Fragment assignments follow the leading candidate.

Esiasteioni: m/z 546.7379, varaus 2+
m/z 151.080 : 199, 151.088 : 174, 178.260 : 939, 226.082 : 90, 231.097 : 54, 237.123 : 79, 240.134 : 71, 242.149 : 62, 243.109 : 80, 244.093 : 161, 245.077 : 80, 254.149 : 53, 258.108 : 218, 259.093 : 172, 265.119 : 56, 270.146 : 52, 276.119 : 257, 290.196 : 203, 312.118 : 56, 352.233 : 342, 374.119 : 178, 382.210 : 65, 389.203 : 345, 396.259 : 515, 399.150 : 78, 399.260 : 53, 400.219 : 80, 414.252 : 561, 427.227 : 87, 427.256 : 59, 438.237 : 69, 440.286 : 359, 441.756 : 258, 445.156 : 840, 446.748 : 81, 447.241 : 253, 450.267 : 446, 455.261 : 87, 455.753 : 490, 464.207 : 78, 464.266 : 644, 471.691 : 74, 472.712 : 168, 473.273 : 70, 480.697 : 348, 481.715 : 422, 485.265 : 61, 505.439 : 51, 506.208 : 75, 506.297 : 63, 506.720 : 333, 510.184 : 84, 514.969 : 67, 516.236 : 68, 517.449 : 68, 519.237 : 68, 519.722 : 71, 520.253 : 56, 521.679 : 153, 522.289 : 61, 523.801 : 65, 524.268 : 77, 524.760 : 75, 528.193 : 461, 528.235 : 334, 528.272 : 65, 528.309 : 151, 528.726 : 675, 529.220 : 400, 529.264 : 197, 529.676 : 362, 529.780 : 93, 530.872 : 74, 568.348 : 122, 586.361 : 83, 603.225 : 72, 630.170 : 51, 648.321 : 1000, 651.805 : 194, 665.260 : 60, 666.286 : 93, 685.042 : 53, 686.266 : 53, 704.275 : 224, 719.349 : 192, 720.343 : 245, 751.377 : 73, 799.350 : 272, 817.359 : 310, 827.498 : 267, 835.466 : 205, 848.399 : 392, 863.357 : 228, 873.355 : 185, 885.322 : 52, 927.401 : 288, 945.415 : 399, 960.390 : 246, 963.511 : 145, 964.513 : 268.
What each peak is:
ion	m/z
b2+	245.077
y2-H2O+	258.108
y2-NH3+	259.093
y2+	276.119
b3+	374.119
y3+	389.203
GTIQ internal	400.219
b4+	445.156
b5-H2O+	528.193
y5-H2O+	529.264
b6+	603.225
y6+	648.321
b7-H2O+	686.266
b7+	704.275
b8-H2O+	799.350
b8+	817.359
y8+	848.399
b9-H2O+	927.401
b9+	945.415
Possible peptides: {"DEEATGTIQE": 0.99}
Modifications: none; Intensity explained: 29%; Bonds covered: 7 of 9

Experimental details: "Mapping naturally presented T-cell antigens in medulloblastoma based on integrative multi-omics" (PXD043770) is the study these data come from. Species of origin: Homo sapiens. Conditions of this sample: material: brain tumor tissue; clinical group: medulloblastoma; extract: HLA class I immunoprecipitation (W6/32). Digestion: none; peptides measured without protease treatment. Fragment spectra were generated by CID and measured on Orbitrap Fusion Lumos.